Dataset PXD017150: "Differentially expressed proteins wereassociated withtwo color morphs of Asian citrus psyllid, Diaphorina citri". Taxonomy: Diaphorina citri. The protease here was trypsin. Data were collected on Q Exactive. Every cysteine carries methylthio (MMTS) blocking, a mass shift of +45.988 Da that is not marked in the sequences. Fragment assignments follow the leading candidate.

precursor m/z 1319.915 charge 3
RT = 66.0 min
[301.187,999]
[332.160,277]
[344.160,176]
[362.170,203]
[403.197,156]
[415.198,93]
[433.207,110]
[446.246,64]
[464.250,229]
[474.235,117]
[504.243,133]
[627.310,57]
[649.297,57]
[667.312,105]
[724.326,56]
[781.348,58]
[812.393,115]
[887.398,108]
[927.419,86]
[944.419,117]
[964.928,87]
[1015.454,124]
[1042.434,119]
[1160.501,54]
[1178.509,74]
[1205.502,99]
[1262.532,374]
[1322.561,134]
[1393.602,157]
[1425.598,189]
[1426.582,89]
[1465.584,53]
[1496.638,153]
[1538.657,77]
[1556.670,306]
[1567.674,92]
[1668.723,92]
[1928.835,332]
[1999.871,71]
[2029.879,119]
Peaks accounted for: 301.187: y3 | 332.160: b3 | 344.160: PYT-H2O internal | 362.170: PYT internal | 403.197: PYAA internal | 433.207: PYTA internal | 464.250: y4 | 474.235: PYAAA internal | 504.243: PYTAA internal | 627.310: y5 | 649.297: b6-H2O | 667.312: b6 | 724.326: b7 | 812.393: y7 | 887.398: b8 | 927.419: y8 | 944.419: b9 | 964.928: y17++ | 1015.454: b10 | 1042.434: y9 | 1160.501: b11-H2O | 1178.509: b11 | 1205.502: y10 | 1262.532: y11 | 1322.561: b13 | 1393.602: b14 | 1425.598: y12 | 1496.638: y13 | 1538.657: b15-H2O | 1556.670: b15 | 1567.674: y14 | 1668.723: y15 | 1928.835: y17 | 1999.871: y18 | 2029.879: b20
Peptide: AYPYTAGYGAYSGAYPYAAAPYTAAYGYDDGQYYPGK
Conf.: near certain
Chemical formula: C188H241N39O57
Theoretical neutral mass: 3956.7159 Da
Share of listed intensity explained: 94%
Backbone bonds with an ion: 24 of 36
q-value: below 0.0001
Protein's organism: Diaphorina citri
Neutral mass: 3956.723 Da
Stretches of unproven order: A1-P3, Y4-A6, S12-G13, P16-A19, P21-Y22, G31-Q32, P35-K37